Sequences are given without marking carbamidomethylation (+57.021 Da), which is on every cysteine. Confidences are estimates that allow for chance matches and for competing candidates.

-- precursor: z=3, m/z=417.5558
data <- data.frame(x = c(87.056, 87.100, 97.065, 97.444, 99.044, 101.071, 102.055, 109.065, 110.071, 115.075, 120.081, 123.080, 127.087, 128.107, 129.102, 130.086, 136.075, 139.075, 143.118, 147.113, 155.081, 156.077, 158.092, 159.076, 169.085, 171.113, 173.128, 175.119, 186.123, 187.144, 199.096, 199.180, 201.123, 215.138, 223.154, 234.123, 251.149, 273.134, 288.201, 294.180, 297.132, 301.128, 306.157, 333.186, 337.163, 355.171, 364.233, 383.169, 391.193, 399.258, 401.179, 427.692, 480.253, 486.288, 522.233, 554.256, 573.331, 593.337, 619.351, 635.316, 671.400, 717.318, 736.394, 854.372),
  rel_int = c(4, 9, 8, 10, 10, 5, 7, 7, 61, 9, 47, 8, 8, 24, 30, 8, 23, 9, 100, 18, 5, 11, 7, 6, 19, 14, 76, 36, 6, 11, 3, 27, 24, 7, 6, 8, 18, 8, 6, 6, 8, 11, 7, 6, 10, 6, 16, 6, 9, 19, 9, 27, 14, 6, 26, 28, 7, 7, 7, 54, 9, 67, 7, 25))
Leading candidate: GLILHYYSER
Reliability: near certain, 99%
Mods: none
Bond coverage: 6 of 9
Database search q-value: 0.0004
Protein: Guanylate cyclase soluble subunit beta-1 (Gucy1b1, O54865)
Location: 130-139
Species: Mus musculus
Neutral mass: 1249.646 Da
Explained peaks:
m/z 143.118: a2+
m/z 717.318: y5+
m/z 110.071: H immonium
m/z 175.119: y1+
m/z 554.256: y4+
m/z 427.692: y6++
m/z 854.372: y6+
m/z 136.075: Y immonium
m/z 364.233: int(ILH)
m/z 171.113: b2+
m/z 391.193: y3+
m/z 102.055: E immonium
m/z 158.092: y1-NH3+

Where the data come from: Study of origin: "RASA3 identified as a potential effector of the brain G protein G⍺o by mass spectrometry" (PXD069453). The specimen is from Mus musculus. Sample details: material: whole brain lysate immunoprecipitate; treatment: anti-Gαo IP, GDP; dose: 100 µM nucleotide; extract: gel plug in-gel tryptic digest. Proteins were proteolysed with trypsin. The peptide ions were fragmented by HCD; the mass spectrometer was Q Exactive Plus.